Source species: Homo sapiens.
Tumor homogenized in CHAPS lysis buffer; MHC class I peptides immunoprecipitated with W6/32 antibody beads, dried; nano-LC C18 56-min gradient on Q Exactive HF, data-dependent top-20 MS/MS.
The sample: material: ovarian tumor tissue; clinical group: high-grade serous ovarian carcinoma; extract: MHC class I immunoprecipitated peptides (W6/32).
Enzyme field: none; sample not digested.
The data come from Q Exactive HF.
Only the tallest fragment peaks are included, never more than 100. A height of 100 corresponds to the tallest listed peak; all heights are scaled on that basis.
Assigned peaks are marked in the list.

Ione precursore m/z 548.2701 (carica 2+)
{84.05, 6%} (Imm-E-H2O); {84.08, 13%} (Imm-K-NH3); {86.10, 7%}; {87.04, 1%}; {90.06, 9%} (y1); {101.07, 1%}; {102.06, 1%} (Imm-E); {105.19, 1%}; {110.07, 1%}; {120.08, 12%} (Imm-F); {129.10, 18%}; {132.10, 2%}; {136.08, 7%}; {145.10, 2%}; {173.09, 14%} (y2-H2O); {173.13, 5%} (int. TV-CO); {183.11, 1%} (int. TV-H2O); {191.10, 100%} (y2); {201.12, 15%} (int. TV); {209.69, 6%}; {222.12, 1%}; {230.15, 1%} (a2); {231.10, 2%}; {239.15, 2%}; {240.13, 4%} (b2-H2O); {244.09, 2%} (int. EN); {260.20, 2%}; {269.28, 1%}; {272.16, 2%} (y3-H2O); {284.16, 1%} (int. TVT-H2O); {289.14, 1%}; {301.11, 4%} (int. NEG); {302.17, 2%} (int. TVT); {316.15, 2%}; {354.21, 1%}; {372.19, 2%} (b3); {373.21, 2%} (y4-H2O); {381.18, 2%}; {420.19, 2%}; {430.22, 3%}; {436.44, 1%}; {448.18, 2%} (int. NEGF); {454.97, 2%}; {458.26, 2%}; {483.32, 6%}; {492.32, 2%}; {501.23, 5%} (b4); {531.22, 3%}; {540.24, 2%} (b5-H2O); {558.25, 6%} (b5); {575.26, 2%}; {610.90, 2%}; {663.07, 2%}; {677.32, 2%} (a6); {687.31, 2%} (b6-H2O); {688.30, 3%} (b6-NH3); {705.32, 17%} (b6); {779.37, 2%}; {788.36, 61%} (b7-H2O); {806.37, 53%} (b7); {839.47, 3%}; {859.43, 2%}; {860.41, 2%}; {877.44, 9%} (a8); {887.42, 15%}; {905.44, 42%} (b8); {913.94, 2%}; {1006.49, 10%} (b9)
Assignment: KENEGFTVTA
Confidence in the match: firm, 99%
Precursor error: +1.1 ppm
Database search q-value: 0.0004
From protein: Complement C3 (C3, P01024)
Location: 1325-1334
Observed mass: 1094.526 Da